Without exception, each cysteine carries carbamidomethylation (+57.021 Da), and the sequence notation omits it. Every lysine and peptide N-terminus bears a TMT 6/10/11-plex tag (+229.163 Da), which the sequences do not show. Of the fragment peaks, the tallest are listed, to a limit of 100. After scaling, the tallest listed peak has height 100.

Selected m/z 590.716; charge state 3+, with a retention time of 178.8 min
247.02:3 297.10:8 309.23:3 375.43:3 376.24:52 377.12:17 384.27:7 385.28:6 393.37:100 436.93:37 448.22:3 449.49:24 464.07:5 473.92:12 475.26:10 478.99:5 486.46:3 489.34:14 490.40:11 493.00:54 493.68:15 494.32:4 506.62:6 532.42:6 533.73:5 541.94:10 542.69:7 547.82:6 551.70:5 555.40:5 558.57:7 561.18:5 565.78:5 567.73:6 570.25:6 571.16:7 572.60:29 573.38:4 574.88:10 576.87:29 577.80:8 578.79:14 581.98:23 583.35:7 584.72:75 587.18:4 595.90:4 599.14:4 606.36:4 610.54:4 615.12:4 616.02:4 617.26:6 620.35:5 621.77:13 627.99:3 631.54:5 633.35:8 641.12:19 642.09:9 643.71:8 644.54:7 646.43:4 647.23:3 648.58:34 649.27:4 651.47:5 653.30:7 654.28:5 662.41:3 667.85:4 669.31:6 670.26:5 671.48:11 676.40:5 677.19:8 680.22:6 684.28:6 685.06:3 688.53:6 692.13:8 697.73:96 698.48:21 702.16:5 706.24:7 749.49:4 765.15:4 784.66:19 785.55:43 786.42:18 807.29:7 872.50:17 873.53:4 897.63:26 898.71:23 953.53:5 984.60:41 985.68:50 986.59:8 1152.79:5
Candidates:
* ILNTLLSPAQLK selected as M+1: 90%
Theoretical neutral mass: 1768.1228 Da | Intensity explained: 61% | Cleavages seen: 7 of 11 | Neutral mass: 1769.126 Da (M+1 peak) | Stretches of unproven order: I1-T4, P8-A9
Peaks accounted for: y1+ = 376.24 | y2+ = 489.34 | y5+ = 785.55 | y5++ = 393.37 | y6+ = 872.50 | y6++ = 436.93 | y7+ = 985.68 | y7++ = 493.68 | b4+ = 671.48 | b5+ = 784.66 | b6+ = 897.63 | b6++ = 449.49 | b7+ = 984.60 | b7++ = 493.00 | b9+ = 1152.79 | b9++ = 576.87 | b10++ = 641.12 | b11++ = 697.73 | y10-H2O++ = 648.58 | p-H2O+++ = 584.72 | y1+ isotope = 377.12 | y5+ isotope = 786.42 | y6+ isotope = 873.53 | y7+ isotope = 986.59

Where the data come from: Source organism: Homo sapiens. Digestion protease: trypsin. Peptides were fragmented with CID and the spectra were recorded on Orbitrap Fusion. Fragments were measured at unit resolution, so match them within 0.5 m/z.